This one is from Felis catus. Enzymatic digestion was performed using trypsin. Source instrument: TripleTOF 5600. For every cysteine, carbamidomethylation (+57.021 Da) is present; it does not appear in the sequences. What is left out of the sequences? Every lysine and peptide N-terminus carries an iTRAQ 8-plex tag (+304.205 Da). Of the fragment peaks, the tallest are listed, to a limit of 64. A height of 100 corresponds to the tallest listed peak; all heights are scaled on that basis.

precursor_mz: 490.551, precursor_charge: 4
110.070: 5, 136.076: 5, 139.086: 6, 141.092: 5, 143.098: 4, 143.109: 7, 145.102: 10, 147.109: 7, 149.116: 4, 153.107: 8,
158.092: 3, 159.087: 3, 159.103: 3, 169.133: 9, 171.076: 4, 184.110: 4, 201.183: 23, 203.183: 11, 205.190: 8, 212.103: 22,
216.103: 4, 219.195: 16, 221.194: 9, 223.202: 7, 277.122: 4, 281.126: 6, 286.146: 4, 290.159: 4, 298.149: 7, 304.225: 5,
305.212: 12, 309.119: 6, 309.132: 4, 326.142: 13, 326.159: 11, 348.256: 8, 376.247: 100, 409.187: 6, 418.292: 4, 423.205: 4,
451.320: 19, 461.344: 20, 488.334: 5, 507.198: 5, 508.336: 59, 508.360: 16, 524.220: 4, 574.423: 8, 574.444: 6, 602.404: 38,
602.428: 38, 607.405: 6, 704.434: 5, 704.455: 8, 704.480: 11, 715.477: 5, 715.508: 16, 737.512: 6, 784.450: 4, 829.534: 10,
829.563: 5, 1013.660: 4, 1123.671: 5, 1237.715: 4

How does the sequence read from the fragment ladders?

The precursor is at m/z 490.551, its charge is 4+, and its neutral mass is 1958.175 Da.

In the y series, reading runs from the C-terminus and begins at water plus a proton (19.018):
y1 451.320: +432.302 = K(+304.21)
y2 508.336: +57.016 = G
y3 607.405: +99.069 = V
y4 704.455: +97.050 = P
What remains between the final y ion and the whole peptide (MH+)? 1254.73 = a gap (residues unknown)

b ions read from the N-terminal end; the starting point is a proton (1.007):
b1 376.247: +375.240 = A with the terminal +304.21
b3 602.428: +226.181 = possibly L/I + L/I
b4 715.508: +113.080 = L/I
b5 829.534: +114.026 = N

Across the two ladders, b 829.534 to the complement of y 704.455: 426.20 = a gap (residues unknown)

Partial sequence: A<226.181>LN<426.20>PVGK. Any L could be I.

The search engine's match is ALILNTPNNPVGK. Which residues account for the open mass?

226.181: LI, 226.168 by calculation
426.20: TPNN, 426.186 by calculation
Total: 1958.177 Da calculated, 1958.175 Da from the precursor.

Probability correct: 99%
Annotation: {"internal-PN": 212.103, "intact tag": 305.212, "internal-PNN": 326.142, "a1": 348.256, "b1": 376.247, "y1": 451.320, "a2": 461.344, "y2": 508.336, "a3": 574.423, "b3": 602.428, "y3": 607.405, "y4": 704.455, "b4": 715.508, "b5": 829.534, "b8-H2O": 1123.671, "b9-H2O": 1237.715}